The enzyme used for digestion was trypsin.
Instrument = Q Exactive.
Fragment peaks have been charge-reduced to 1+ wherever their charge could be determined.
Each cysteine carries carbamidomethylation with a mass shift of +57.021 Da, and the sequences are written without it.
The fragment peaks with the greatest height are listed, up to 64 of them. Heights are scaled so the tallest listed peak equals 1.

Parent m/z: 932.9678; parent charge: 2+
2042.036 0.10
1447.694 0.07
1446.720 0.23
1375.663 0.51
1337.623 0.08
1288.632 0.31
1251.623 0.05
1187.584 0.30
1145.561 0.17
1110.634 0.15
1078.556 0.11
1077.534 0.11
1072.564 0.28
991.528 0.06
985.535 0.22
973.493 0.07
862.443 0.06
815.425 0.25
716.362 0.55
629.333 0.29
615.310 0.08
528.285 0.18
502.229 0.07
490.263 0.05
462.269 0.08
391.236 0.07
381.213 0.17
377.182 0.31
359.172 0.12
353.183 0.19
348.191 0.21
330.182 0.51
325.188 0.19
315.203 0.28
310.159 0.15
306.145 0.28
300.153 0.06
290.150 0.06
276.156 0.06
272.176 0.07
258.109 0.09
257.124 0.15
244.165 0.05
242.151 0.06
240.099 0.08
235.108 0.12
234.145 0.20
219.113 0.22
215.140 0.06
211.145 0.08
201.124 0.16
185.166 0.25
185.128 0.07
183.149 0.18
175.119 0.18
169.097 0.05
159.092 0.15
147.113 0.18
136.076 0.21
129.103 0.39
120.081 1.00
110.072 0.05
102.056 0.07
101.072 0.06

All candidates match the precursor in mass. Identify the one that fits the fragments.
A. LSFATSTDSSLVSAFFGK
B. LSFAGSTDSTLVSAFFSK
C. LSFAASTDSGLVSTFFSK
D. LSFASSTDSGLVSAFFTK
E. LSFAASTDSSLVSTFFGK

The peptide is LSFAASTDSGLVSTFFSK (C). Matched b and y ions by option: 4 for A, 7 for B, 16 for C, 4 for D and 10 for E.

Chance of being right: 0.99
Annotated peaks:
* 147.113 = y1
* 234.145 = y2
* 381.213 = y3
* 528.285 = y4
* 629.333 = y5
* 716.362 = y6
* 815.425 = y7
* 985.535 = y9
* 1072.564 = y10
* 1187.584 = y11
* 1288.632 = y12
* 1375.663 = y13
* 1446.720 = y14
* 201.124 = b2
* 348.191 = b3
* 490.263 = b5
* 129.103 = y1-H2O
* 330.182 = b3-H2O
* 462.269 = a5
* 219.113 = internal FA
* 235.108 = internal SF
* 290.150 = internal FAA
* 306.145 = internal SFA
* 377.182 = internal SFAA
* 120.081 = F immonium